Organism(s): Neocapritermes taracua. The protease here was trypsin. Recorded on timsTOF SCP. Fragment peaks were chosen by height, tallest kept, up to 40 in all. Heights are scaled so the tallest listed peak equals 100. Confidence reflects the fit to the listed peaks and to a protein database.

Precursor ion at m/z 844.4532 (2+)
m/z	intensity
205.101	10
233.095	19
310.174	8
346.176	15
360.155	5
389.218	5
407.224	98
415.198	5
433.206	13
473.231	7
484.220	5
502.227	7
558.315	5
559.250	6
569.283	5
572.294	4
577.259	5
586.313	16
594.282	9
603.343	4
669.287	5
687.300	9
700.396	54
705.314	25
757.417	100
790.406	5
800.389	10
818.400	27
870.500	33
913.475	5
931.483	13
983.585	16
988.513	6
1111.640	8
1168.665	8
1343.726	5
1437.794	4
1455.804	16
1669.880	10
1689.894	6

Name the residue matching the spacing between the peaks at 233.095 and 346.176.
The difference is 113.081, which corresponds to leucine or isoleucine (L/I), residue mass 113.084.

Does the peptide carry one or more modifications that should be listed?
Negative.

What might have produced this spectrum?
#1 TMLSSGQLIGPPVPYK - 99%

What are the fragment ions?
a2 = 205.101, b2 = 233.095, y2 = 310.174, b3 = 346.176, y3-18 = 389.218, y3 = 407.224, b4-18 = 415.198, b4 = 433.206, b5-18 = 502.227, b6-18 = 559.250, b6 = 577.259, y5-17 = 586.313, y5 = 603.343, b7-18 = 687.300, y6 = 700.396, b7 = 705.314, y7 = 757.417, a8 = 790.406, b8-18 = 800.389, b8 = 818.400, y8 = 870.500, b9-18 = 913.475, b9 = 931.483, y9 = 983.585, y10 = 1111.640, y11 = 1168.665, y14-18 = 1437.794, y14 = 1455.804

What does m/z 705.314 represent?
Ion b7 is the peak at m/z 705.314: the first 7 residues (TMLSSGQ), charge 1+.